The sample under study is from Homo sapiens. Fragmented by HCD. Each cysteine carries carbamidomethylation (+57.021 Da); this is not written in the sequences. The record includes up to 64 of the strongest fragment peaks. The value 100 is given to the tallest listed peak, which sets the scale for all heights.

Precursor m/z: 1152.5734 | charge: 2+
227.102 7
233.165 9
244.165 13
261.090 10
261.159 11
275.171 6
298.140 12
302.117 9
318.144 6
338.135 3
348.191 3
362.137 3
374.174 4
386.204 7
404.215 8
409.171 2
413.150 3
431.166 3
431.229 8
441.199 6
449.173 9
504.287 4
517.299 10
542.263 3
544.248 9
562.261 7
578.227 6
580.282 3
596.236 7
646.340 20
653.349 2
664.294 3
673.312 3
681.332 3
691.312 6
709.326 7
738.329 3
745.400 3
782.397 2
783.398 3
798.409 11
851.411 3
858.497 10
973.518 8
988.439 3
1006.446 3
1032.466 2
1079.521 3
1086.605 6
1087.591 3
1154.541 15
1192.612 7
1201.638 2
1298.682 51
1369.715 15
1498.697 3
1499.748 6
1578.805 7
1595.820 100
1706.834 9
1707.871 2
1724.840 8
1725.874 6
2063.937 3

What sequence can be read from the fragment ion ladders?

Precursor neutral mass is 2303.132 Da (m/z 1152.5734, charge state 2+).

In the y series, reading runs from the C-terminus and begins at water plus a proton (19.018):
y2 275.171: +256.153 = maybe K + Q; order not shown
y3 404.215: +129.044 = E
y4 517.299: +113.084 = L/I
y5 646.340: +129.041 = E
y6 745.400: +99.060 = V
y7 858.497: +113.097 = L/I
y8 973.518: +115.021 = D
y9 1086.605: +113.087 = L/I
y10 1201.638: +115.033 = D
y11 1298.682: +97.044 = P
y12 1369.715: +71.033 = A
y14 1595.820: +226.105 = maybe E + P; order not shown
Delta mass, final y ion to intact peptide (MH+): 708.32 = an open gap

With a proton (1.007) as the starting point, the b ladder from the N-terminus reads:
b2 261.159: +260.152 = maybe F + L/I; order not shown
b3 348.191: +87.032 = S
b5 580.282: +232.091 = maybe M + T; order not shown
b6 709.326: +129.044 = E
b 1006.446: +297.120 = an open gap

Result: (260.152 Da)S(232.091 Da)E(226.105 Da)APDLDLVELE(256.153 Da), incomplete where a mass is shown. Leu and Ile weigh the same, so both are written L.

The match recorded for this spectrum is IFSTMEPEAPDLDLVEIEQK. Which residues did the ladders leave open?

Gap 260.152 -> IF (260.152)
Gap 232.091 -> TM (232.088)
Gap 226.105 -> PE (226.095)
Gap 256.153 -> QK (256.154)
Peptide mass: 2303.124 Da (calculated).

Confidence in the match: firm, 99%
What each peak is: y2 275.171 | y3 404.215 | y4 517.299 | y5 646.340 | y6 745.400 | y7 858.497 | y8 973.518 | y9 1086.605 | y10 1201.638 | y11 1298.682 | y12 1369.715 | y14 1595.820 | y14 2+ 798.409 | y15 1724.840 | b2 261.159 | b3 348.191 | b5 580.282 | b6 709.326 | b9 1006.446 | y3-H2O 386.204 | y14-NH3 1578.805 | y15-H2O 1706.834 | b4-H2O 431.229 | b5-H2O 562.261 | b6-H2O 691.312 | b9-H2O 988.439 | a2 233.165 | a6 681.332 | internal-EP 227.102 | internal-ME 261.090 | internal-PEA 298.140 | internal-TME 362.137 | internal-PDLD 441.199 | internal-PDLDLV 653.349